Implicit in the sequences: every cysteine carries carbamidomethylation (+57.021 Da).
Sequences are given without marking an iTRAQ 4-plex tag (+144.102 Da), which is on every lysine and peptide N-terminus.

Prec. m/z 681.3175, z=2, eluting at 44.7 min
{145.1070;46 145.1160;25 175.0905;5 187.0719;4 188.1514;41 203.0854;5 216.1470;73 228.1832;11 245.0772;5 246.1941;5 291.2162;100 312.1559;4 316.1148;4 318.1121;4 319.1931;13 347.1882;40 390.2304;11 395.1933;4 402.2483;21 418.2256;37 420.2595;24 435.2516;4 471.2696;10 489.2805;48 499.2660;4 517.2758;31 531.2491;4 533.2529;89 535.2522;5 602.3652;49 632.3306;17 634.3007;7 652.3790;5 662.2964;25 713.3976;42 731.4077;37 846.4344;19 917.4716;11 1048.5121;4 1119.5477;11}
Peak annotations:
175.0905 int(MA-CO)
187.0719 int(AD)
188.1514 a1
203.0854 int(MA)
216.1470 b1
245.0772 int(DE)
291.2162 y1
316.1148 int(ADE)
318.1121 int(MAD)
319.1931 a2
347.1882 b2
390.2304 a3
402.2483 y2-H2O
418.2256 b3
420.2595 y2
489.2805 y3-H3PO4
533.2529 b4
602.3652 y4-H3PO4
632.3306 precursor-H3PO4++
634.3007 a5
662.2964 b5
731.4077 y5-H3PO4
846.4344 y6-H3PO4
917.4716 y7-H3PO4
1048.5121 y8-H3PO4
Candidate: AMADELS[Phospho]EK
Confidence in the match: high
Theoretical neutral mass: 1360.6189 Da | Bond coverage: 7 of 8 | Source protein: Caveolin-1 (CAV1, Q03135) | Protein positions: 31-39 | Taxon: Homo sapiens

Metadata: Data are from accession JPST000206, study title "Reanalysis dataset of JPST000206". Taxonomy: Homo sapiens. The sample: strain: HCT116; material: cells; extract: IMAC phosphopeptide enrichment; itraq mix: metastatic clone (116, 117) and non-metastatic parent clone (114, 115). Proteolysis: trypsin. Instrument: LTQ Orbitrap Velos.